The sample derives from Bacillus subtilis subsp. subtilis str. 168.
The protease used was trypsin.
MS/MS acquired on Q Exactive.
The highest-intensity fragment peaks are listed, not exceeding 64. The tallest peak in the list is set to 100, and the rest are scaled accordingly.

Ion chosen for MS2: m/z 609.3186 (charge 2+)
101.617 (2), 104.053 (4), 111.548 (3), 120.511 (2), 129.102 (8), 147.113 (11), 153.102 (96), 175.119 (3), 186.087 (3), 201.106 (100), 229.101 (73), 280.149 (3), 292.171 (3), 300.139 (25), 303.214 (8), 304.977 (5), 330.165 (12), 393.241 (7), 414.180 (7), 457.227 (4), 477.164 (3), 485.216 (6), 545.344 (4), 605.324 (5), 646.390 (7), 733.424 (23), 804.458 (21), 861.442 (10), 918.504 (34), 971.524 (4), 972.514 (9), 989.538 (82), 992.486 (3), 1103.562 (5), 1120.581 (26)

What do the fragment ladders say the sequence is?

The neutral mass is 1216.623 Da for the 2+ precursor at m/z 609.3186.

Starting from water plus a proton (19.018), the y series reads from the C-terminus:
y1 147.113: +128.095 = K
y2 303.214: +156.101 = R
y4 545.344: +242.130 = tentatively E + L/I, or K + N, order unknown
y5 646.390: +101.046 = T
y6 733.424: +87.034 = S
y7 804.458: +71.034 = A
y8 918.504: +114.046 = N
y9 989.538: +71.034 = A
y10 1120.581: +131.043 = M
Last y ion to whole peptide (MH+): 97.05 = P

b ions in order from the N-terminus, measured from a proton (1.007):
b2 229.101: +228.094 = tentatively D + L/I, or E + V, or M + P, or N + N, order unknown
b3 300.139: +71.038 = A
b4 414.180: +114.041 = N
b5 485.216: +71.036 = A

Together the steps give PMANAST{242.130}RK, with each open stretch written as its mass.

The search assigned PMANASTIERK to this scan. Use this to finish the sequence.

The gap of 242.130 is IE, calculated 242.127.
Whole peptide: calculated 1216.623 Da, measured 1216.623.

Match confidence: 0.99
Ion assignments:
147.113: y1
303.214: y2
545.344: y4
646.390: y5
733.424: y6
804.458: y7
918.504: y8
989.538: y9
1120.581: y10
229.101: b2
300.139: b3
414.180: b4
485.216: b5
129.102: y1-H2O
971.524: y9-H2O
972.514: y9-NH3
1103.562: y10-NH3
201.106: a2
186.087: int(AN)
104.053: imm. M